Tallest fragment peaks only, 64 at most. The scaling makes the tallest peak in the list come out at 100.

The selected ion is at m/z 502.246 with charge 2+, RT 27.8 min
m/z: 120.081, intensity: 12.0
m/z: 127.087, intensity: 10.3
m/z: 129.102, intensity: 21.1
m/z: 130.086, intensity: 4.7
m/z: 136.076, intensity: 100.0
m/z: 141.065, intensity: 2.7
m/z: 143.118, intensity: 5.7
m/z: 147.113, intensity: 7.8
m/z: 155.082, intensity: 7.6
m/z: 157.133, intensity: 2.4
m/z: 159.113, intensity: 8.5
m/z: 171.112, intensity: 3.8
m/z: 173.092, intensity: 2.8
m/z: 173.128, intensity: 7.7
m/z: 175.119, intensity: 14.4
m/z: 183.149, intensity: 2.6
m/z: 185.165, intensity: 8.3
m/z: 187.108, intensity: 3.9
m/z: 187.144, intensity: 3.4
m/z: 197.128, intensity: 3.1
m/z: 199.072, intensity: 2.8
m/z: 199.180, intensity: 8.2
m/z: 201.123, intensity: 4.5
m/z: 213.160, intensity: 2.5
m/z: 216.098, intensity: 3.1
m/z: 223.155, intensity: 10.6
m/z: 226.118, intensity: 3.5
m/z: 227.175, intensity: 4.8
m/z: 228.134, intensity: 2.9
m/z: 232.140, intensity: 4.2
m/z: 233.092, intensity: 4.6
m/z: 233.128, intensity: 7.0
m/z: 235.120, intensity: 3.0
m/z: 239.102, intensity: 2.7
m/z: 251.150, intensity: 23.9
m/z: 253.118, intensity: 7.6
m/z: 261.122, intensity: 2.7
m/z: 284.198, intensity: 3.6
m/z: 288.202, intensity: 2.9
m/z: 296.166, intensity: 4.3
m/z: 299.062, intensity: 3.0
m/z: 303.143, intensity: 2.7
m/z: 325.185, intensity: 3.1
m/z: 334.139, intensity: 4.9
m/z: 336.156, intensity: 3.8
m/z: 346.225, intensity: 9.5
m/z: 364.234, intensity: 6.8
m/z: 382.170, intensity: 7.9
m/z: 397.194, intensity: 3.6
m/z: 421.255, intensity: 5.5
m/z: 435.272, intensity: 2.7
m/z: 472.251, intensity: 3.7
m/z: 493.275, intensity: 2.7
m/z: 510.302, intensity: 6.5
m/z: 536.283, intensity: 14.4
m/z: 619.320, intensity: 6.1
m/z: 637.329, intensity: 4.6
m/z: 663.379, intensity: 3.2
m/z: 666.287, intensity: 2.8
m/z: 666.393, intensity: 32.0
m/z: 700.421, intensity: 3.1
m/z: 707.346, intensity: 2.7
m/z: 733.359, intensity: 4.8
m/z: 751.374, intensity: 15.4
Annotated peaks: 253.118 = y(2) +YA; 251.150 = b(2) +HL; 364.234 = b(3) +L; 421.255 = b(4) +G; 536.283 = b(5) +D; 637.329 = b(6) +T; 751.374 = b(7) +N; 346.225 = b(3)-H2O; 619.320 = b(6)-H2O; 733.359 = b(7)-H2O; 223.155 = a(2); 143.118 = internal LG-CO; 171.112 = internal LG; 199.180 = internal LL-CO; 216.098 = internal TN; 227.175 = internal LL; 284.198 = internal LLG; 136.076 = Imm-Y
Best hit: HLLGDTNYA
Match confidence: confident
Mods: none; Elemental formula: C44H66N12O15; Calculated mass: 1002.4771 Da; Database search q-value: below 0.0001; Source protein: Propionyl-CoA carboxylase beta chain, mitochondrial (Pccb, Q99MN9); Species: Mus musculus; Neutral mass: 1002.477 Da; Order not shown by the fragments: H1-L2, Y8-A9

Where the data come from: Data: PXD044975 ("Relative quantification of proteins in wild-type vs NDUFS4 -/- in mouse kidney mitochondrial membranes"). Material from Mus musculus was analysed. Sample conditions: material: kidney mitochondrial membranes; genotype: wild type; health: healthy; time: age 4-5 weeks. The proteins had been digested by trypsin. Data were collected with HCD fragmentation on Q Exactive HF.